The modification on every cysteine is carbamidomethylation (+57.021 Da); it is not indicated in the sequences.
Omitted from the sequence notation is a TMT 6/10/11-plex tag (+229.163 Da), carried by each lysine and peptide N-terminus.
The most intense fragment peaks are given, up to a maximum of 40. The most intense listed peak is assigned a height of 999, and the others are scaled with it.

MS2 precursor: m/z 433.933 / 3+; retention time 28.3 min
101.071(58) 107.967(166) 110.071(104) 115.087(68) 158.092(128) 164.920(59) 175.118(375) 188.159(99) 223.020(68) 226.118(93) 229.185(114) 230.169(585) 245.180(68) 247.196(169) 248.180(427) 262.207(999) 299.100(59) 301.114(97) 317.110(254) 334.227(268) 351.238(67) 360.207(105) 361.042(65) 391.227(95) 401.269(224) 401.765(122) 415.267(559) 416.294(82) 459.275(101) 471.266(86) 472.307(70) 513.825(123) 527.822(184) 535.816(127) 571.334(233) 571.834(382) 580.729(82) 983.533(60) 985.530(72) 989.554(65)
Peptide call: GKGQPQAR (confidence 95%)
Modifications: only the fixed ones | Elemental formula: C50[13C]8H100N16[15N]2O15 | Monoisotopic mass: 1298.7825 Da | Matched intensity: 28% | Source protein: Ribosome-recycling factor, mitochondrial (Mrrf, Q9D6S7) | Position in protein: 64-71 | Protein's organism: Mus musculus | Neutral mass: 1298.777 Da | Order taken from the database: G1-G3, P5-Q6
Labelled peaks: 101.071 -> immonium Q | 158.092 -> y1-NH3+ | 175.118 -> y1+ | 230.169 -> whole tag | 351.238 -> b3++ | 415.267 -> b4++ | 471.266 -> y4+ | 527.822 -> b6++

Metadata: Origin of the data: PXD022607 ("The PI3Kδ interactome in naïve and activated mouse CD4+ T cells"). Taxonomy: Mus musculus. The sample: material: CD4+ T cell blasts; extract: streptavidin affinity purification; mixed: p110δ-AviTag vs control pull-down, unstimulated vs TCR-stimulated. Digestion was done with trypsin. Note that the data were acquired on Q Exactive Plus with HCD fragmentation.